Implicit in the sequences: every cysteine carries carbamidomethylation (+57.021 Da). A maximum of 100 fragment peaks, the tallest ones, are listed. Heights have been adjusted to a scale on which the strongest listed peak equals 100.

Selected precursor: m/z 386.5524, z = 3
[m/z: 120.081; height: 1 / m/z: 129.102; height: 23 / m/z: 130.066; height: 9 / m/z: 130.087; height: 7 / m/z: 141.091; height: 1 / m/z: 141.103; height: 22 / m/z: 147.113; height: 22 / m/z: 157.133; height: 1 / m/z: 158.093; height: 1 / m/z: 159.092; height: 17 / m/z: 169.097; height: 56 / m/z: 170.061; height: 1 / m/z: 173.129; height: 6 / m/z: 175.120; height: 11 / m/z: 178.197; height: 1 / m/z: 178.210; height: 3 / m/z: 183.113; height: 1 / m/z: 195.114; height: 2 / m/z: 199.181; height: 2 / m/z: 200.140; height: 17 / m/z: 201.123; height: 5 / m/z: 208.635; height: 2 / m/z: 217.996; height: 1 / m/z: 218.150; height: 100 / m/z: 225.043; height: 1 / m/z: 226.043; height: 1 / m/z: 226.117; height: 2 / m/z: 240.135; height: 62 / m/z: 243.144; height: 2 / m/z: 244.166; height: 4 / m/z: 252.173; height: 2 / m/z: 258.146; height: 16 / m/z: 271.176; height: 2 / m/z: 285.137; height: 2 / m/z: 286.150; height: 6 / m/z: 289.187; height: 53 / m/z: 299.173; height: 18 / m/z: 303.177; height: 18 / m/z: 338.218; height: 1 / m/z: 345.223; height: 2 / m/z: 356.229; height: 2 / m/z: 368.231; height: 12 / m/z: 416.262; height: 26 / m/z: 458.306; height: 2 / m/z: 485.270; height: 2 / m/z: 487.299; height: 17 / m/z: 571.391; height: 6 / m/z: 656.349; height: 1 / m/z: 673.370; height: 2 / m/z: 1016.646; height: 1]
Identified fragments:
  175.12 y1+
  303.18 y2+
  416.26 y3+
  208.64 y3++
  487.30 y4+
  673.37 y5+
  243.14 b2+
  356.23 b3+
  485.27 b4+
  158.09 y1-NH3+
  286.15 y2-NH3+
  656.35 y5-NH3+
  226.12 b2-NH3+
  338.22 b3-H2O+
  159.09 imm W
Interpretation: NKLEWAIQR
Reliability: very high, 99%
Precursor mass error: +0.1 ppm
Matched intensity: 19%
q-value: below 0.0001
Order not fixed by the main ion series: N1-K2

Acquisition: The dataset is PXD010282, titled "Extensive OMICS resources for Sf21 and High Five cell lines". Species listed for the study: Spodoptera frugiperda and Trichoplusia ni. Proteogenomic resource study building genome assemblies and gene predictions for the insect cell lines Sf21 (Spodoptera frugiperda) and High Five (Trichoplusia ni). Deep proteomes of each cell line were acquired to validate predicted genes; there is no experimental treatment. Conditions of this sample: strain: High Five; material: cells; extract: tryptic peptides, high pH reversed-phase prefractionated; method: MaxQuant Andromeda peak list, HCD FTMS. enzyme=trypsin. The peak lists were processed by MaxQuant, which moves fragments of known charge to their 1+ m/z.